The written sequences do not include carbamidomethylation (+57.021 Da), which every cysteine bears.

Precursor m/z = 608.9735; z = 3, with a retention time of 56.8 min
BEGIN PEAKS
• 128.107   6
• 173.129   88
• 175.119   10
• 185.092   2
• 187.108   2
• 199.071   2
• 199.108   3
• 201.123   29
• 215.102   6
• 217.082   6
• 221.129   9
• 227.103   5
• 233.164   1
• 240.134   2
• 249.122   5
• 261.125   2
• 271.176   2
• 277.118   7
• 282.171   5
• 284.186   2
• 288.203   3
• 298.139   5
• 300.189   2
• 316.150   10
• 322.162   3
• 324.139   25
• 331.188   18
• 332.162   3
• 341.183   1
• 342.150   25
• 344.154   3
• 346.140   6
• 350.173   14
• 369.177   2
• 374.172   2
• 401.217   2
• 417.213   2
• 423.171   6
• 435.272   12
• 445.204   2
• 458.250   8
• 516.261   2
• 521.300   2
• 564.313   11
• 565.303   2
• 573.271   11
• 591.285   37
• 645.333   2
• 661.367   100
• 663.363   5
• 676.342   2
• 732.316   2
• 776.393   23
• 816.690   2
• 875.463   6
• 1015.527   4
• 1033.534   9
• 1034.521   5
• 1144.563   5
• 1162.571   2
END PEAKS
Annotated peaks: y1 +R at 175.119; y2 +I at 288.203; y3 +F at 435.272; y4 +E at 564.313; y5 +P at 661.367; y5^2+ at 331.188; y6 +D at 776.393; y7 +V at 875.463; y9 +GT at 1033.534; y10 +E at 1162.571; b2 +SI at 201.123; b3 +V at 300.189; b5 +DT at 516.261; y2-NH3 at 271.176; y9-H2O at 1015.527; y10-H2O at 1144.563; y10-NH3^2+ at 573.271; b6-H2O at 645.333; a2 at 173.129; internal-VD-CO at 187.108; internal-DT-H2O at 199.071; internal-PE-CO at 199.108; internal-VD at 215.102; internal-DT at 217.082; internal-TF-CO at 221.129; internal-PE at 227.103; internal-TF at 249.122; internal-FE at 277.118; internal-VDT-H2O at 298.139; internal-VDT at 316.150; internal-PEF at 374.172
Putative peptide: SIVDTFEGTVDPEFIR 0.99
Calculated mass: 1823.8941 Da; Bond coverage: 12 of 15; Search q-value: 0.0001; Organism: Myxococcus xanthus; Order taken from the database: S1-I2, D4-T5, G8-T9

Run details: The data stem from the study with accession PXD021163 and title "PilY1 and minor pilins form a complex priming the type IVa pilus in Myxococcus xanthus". The sample is from Myxococcus xanthus DK 1622. Recorded for this sample: strain: DK1622 derivative. Proteolytic enzyme: trypsin. The mass spectrometer used for acquisition was Q Exactive.